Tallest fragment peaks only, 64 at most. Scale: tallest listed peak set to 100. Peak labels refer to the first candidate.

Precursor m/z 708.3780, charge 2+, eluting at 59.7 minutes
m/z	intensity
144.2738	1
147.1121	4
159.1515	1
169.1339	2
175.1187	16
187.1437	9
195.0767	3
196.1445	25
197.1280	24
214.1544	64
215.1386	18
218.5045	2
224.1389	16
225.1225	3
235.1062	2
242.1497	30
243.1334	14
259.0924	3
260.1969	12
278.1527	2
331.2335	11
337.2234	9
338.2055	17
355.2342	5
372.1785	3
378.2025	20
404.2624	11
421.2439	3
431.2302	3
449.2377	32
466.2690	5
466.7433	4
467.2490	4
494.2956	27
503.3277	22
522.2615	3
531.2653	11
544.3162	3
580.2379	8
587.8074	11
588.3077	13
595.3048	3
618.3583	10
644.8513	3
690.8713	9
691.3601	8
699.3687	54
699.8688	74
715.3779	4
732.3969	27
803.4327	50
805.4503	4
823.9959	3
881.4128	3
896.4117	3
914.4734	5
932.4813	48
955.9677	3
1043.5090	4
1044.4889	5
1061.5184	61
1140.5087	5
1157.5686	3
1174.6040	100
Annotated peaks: 175.1187 = y1, 404.2624 = y3, 503.3277 = y4, 618.3583 = y5, 732.3969 = y6, 803.4327 = y7, 932.4813 = y8, 466.7433 = y8++, 1061.5184 = y9, 531.2653 = y9++, 1174.6040 = y10, 587.8074 = y10++, 242.1497 = b2, 355.2342 = b3, 715.3779 = y6-NH3, 914.4734 = y8-H2O, 1043.5090 = y9-H2O, 1044.4889 = y9-NH3, 522.2615 = y9-H2O++, 1157.5686 = y10-NH3, 224.1389 = b2-H2O, 225.1225 = b2-NH3, 337.2234 = b3-H2O, 338.2055 = b3-NH3, 466.2690 = b4-H2O, 467.2490 = b4-NH3, 595.3048 = b5-H2O, 896.4117 = b8-NH3, 214.1544 = a2, 699.3687 = parent-H2O++, 699.8688 = parent-NH3++, 215.1386 = int(LE-CO), 243.1334 = int(LE), 259.0924 = int(EE), 372.1785 = int(LEE), 588.3077 = y10++ isotope
Ranked matches:
1. QILEEANDVTKR (prob. 0.99)
Molecular formula: C59H102N18O22 | Monoisotopic mass: 1414.7416 Da | Error: -0.1 ppm | Explained intensity: 76% | Bond coverage: 9 of 11 | From protein: ATP synthase subunit b (atpF, Q6MGM3) | Residues: 117-128 | Species: Bdellovibrio bacteriovorus | Order not shown by the fragments: Q1-I2, T10-K11

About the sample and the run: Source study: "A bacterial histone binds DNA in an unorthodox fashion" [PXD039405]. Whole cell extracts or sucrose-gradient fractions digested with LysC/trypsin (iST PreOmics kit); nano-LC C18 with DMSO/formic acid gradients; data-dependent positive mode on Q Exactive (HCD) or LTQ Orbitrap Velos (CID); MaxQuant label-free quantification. Sample details: organism: Bdellovibrio bacteriovorus; material: cells; extract: whole cell extract; method: Q Exactive, HCD, 120 min gradient. The protease here was trypsin. Note that fragmentation was by HCD.